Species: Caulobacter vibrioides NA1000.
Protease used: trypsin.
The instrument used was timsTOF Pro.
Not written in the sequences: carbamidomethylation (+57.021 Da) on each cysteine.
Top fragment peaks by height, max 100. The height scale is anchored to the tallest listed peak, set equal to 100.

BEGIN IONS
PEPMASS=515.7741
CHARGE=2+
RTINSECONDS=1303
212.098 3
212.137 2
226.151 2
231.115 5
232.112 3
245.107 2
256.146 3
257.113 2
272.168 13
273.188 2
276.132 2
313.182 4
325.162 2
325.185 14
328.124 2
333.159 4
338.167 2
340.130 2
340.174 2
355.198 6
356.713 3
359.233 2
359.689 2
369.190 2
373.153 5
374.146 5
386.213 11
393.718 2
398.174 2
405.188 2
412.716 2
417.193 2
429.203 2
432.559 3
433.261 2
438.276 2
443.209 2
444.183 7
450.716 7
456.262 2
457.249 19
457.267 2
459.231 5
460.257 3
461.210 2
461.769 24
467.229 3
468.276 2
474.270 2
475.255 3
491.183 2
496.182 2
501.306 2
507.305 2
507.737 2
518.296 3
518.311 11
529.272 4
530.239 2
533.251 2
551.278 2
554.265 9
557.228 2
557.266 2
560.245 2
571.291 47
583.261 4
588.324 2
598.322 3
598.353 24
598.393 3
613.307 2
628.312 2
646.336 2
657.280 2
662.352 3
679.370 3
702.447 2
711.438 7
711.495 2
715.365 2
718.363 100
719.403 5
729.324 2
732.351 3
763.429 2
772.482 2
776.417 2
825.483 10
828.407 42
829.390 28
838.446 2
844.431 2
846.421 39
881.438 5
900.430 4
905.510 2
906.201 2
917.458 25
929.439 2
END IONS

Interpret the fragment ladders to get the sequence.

Taking the precursor at m/z 515.7741 with its charge of 2+, we get a neutral mass of 1029.534 Da.

y series, read from the C-terminus, starting from water plus a proton (19.018):
y2 272.168: +253.150 = possibly P + R (order not shown)
y3 386.213: +114.045 = N
y4 457.249: +71.036 = A
y5 571.291: +114.042 = N
y6 718.363: +147.072 = F
y7 846.421: +128.058 = Q
y8 917.458: +71.037 = A
From the final y ion to the whole peptide (MH+): 113.08 = L/I

Starting from a proton (1.007), the b series reads from the N-terminus:
b? 313.182: +312.175 = a gap of unknown composition
b? 460.257: +147.075 = F

The steps fix LAQFNAN[gap 253.150], where a mass stands for residues that they leave open. L = Leu or Ile.

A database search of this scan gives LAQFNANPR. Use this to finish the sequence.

- PR: calculated 253.154, observed 253.150
The peptide's calculated mass is 1029.536 Da.

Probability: 99%
What each peak is: y6 at 718.363; y5 at 571.291; y7 at 846.421; y7-NH3 at 829.390; y8 at 917.458; y4 at 457.249; y2 at 272.168; y3 at 386.213; y5-NH3 at 554.265; y8-NH3^2 at 450.716; y8^2 at 459.231; y8-NH3 at 900.430; b3 at 313.182; b4 at 460.257; y6^2 at 359.689; internal AQFN at 461.210; b5-NH3 at 557.266; y3-NH3 at 369.190; internal QF at 276.132; b6-NH3 at 628.312